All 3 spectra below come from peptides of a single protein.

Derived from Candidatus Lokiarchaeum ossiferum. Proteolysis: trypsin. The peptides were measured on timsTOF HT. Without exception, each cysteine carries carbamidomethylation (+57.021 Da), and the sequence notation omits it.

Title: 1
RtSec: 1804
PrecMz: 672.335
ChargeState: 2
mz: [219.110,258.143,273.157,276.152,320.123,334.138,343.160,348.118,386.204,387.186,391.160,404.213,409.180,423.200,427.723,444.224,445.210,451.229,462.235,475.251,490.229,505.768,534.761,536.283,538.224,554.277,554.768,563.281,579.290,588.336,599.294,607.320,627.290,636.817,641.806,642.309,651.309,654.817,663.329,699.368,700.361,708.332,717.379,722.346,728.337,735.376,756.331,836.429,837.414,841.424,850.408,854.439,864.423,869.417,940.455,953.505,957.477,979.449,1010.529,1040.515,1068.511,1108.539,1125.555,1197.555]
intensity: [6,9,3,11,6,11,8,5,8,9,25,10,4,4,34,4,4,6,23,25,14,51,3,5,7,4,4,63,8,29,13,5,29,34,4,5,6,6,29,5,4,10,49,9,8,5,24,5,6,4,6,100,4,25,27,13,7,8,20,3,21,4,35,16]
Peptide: AFDGVHELAQEK
How sure: 0.99
Ion assignments: y3 (404.213), y4 (475.251), y5 (588.336), y6 (717.379), y7 (854.439), y7(2+) (427.723), y8 (953.505), y9 (1010.529), y9(2+) (505.768), y10 (1125.555), y10(2+) (563.281), y11(2+) (636.817), b2 (219.110), b3 (334.138), b4 (391.160), b5 (490.229), b6 (627.290), b7 (756.331), b8 (869.417), b9 (940.455), b10 (1068.511), b10(2+) (534.761), b11 (1197.555), y2-18 (258.143), y3-18 (386.204), y3-17 (387.186), y6-18 (699.368), y7-18 (836.429), y7-17 (837.414), y10-18(2+) (554.277), y10-17(2+) (554.768), a5 (462.235), a6 (599.294), a7 (728.337), a8 (841.424), a10 (1040.515), parent-18(2+) (663.329), int FDG (320.123), int DGVH (409.180), int GVHE (423.200), int HELA (451.229)

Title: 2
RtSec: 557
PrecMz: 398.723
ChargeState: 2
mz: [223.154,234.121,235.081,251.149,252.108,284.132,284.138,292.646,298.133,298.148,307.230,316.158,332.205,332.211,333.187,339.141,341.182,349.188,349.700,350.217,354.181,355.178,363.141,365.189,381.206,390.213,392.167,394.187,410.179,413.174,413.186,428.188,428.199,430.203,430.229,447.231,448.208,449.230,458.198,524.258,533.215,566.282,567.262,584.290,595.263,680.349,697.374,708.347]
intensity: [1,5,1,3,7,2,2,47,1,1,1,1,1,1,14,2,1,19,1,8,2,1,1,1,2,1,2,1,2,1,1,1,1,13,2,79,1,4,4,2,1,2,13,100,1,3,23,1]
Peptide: VLHNSAR
How sure: 0.99
Ion assignments: y3 (333.187), y4 (447.231), y5 (584.290), y5(2+) (292.646), y6 (697.374), y6(2+) (349.188), b3 (350.217), y3-17 (316.158), y4-17 (430.203), y5-18 (566.282), y5-17 (567.262), y5-17(2+) (284.138), y6-17 (680.349), b3-18 (332.211), parent-17(2+) (390.213), int LH-28 (223.154), int LH (251.149), int HN (252.108), int HNS (339.141), int HNSA (410.179)

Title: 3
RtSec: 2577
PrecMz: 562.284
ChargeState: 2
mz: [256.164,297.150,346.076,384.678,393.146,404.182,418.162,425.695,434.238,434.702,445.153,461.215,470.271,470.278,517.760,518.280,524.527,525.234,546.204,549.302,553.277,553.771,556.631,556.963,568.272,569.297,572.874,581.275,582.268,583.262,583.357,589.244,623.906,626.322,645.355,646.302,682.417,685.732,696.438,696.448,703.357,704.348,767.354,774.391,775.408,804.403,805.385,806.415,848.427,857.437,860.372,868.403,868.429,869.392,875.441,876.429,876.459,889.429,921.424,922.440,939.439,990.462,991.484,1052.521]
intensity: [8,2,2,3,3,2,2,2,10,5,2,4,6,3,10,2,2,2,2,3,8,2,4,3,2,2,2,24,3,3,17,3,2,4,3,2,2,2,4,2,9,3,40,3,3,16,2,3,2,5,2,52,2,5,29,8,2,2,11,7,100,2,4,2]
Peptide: ALATWM[Oxidation]TWK
How sure: 0.99
Ion assignments: y3 (434.238), y4 (581.275), y5 (767.354), y6 (868.403), y6(2+) (434.702), y7 (939.439), y8 (1052.521), b3 (256.164), y5-64 (703.357), y6-64 (804.403), y6-18(2+) (425.695), y7-64 (875.441), y7-18 (921.424), y7-18(2+) (461.215), y8-18(2+) (517.760), parent-18(2+) (553.277), parent-17(2+) (553.771)

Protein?
Glutamate dehydrogenase (NEF87_004432, A0ABY6HZ48).

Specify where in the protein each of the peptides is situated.
VLHNSAR (60-66), ALATWMTWK (86-94), AFDGVHELAQEK (380-391).

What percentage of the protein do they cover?
Coverage = 28/418 residues = 7%.